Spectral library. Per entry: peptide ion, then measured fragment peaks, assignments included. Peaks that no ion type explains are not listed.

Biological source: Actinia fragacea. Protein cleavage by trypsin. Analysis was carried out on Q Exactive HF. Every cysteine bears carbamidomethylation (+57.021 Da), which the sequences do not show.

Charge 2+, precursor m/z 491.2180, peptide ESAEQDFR
101.071  13% immonium Q / 102.055  42% a(1)+ / 120.081  18% immonium F / 158.092  6% y(1)-NH3+ / 175.119  46% y(1)+
189.086  21% a(2)+ / 199.071  22% b(2)-H2O+ / 217.082  14% b(2)+ / 270.108  7% b(3)-H2O+ / 283.139  5% y(4)++
305.161  4% y(2)-NH3+ / 322.186  100% y(2)+ / 437.213  36% y(3)+ / 548.243  20% y(4)-NH3+ / 565.271  51% y(4)+
676.301  25% y(5)-H2O+ / 694.314  32% y(5)+ / 765.349  35% y(6)+ / 852.382  10% y(7)+
Estimated probability: 99%

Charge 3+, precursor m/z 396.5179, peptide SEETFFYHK
102.055  11% immonium E / 110.071  20% immonium H / 120.081  100% immonium F / 129.102  30% y(1)-H2O+ / 130.086  14% y(1)-NH3+
136.076  23% immonium Y / 147.112  23% y(1)+ / 189.086  30% a(2)+ / 199.071  2% b(2)-H2O+ / 217.081  15% b(2)+
266.160  11% y(2)-H2O+ / 284.171  25% y(2)+ / 297.654  2% y(4)++ / 371.188  4% y(5)++ / 378.164  5% ETF internal
421.711  2% y(6)++ / 429.160  3% b(4)-H2O+ / 447.234  17% y(3)+ / 448.196  8% FYH internal / 477.228  4% y(7)-H2O++
594.301  22% y(4)+ / 741.368  10% y(5)+ / 842.417  5% y(6)+
Estimated probability: 99%

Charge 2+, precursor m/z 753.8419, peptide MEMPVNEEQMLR
101.071  10% immonium Q / 102.055  3% immonium E / 104.053  24% immonium M / 175.119  13% y(1)+ / 233.095  46% a(2)+
261.090  92% b(2)+ / 288.202  6% y(2)+ / 311.171  8% PVN internal / 328.168  6% MPV internal / 392.131  7% b(3)+
547.300  10% y(4)+ / 558.277  30% y(9)++ / 623.796  5% y(10)++ / 676.341  14% y(5)+ / 805.384  13% y(6)+
919.424  50% y(7)+ / 1018.500  19% y(8)+ / 1098.524  4% y(9)-NH3+ / 1115.550  100% y(9)+ / 1246.581  10% y(10)+
Estimated probability: 99%

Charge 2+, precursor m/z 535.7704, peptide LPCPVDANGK
129.102  85% y(1)-H2O+ / 130.086  28% y(1)-NH3+ / 133.043  39% immonium C(cam) / 147.112  55% y(1)+ / 183.149  21% a(2)+
204.134  8% y(2)+ / 211.141  32% b(2)+ / 286.139  17% VDA internal / 301.112  10% DAN internal / 312.155  9% PVD internal
357.155  8% CPV internal / 371.172  14% b(3)+ / 389.213  11% y(4)+ / 430.698  13% y(8)++ / 479.226  53% y(9)++
504.241  18% y(5)+ / 683.343  14% y(7)-NH3+ / 700.361  100% y(7)+ / 843.360  7% y(8)-NH3+ / 860.390  31% y(8)+
939.429  24% y(9)-H2O+ / 957.436  8% y(9)+
Estimated probability: 99%

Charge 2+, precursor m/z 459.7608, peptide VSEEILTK
102.055  10% immonium E / 129.102  39% y(1)-H2O+ / 130.086  24% y(1)-NH3+ / 147.112  29% y(1)+ / 159.112  38% a(2)+
169.097  5% b(2)-H2O+ / 187.107  22% b(2)+ / 230.150  4% y(2)-H2O+ / 248.160  31% y(2)+ / 298.140  5% b(3)-H2O+
346.124  28% SEE internal / 361.243  28% y(3)+ / 372.174  9% EEI internal / 474.327  16% y(4)+ / 603.369  22% y(5)+
714.403  5% y(6)-H2O+ / 732.412  38% y(6)+ / 801.435  12% y(7)-H2O+ / 819.443  100% y(7)+
Estimated probability: 99%